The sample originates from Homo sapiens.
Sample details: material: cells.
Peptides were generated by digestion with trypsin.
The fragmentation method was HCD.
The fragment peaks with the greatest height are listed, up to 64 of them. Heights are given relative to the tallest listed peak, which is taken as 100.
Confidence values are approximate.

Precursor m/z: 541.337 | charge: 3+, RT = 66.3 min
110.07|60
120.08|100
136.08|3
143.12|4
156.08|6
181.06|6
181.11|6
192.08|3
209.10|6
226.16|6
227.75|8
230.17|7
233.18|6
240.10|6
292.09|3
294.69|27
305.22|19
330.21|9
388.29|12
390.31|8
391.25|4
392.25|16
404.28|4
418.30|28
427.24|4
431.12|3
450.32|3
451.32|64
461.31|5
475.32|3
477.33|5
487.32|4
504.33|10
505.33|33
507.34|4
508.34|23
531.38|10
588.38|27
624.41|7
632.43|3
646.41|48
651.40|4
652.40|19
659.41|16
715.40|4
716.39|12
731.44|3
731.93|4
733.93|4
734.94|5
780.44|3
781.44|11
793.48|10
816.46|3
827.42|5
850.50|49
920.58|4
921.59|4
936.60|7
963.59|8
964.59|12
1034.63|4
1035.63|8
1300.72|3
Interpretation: [+304.2071]-IIDFGLAHK[+304.2071]
Confidence: 50%
Lower-ranked matches: [+304.2071]-LIDFGIAHK[+304.2071], probability 50%
Neutral mass: 1620.989 Da
Ions assigned, assuming the first: 120.08 imm F, 451.32 y_1, 110.07 imm H, 850.50 b_5, 646.41 b_3, 418.30 b_1, 588.38 y_2, 294.69 y_2++, 305.22 cleaved tag, 659.41 y_3, 531.38 b_2, 793.48 b_4, 330.21 y_3++, 963.59 b_6, 390.31 a_1, 226.16 y_1++, 209.10 internal AH, 181.11 internal AH-CO, 1034.63 b_7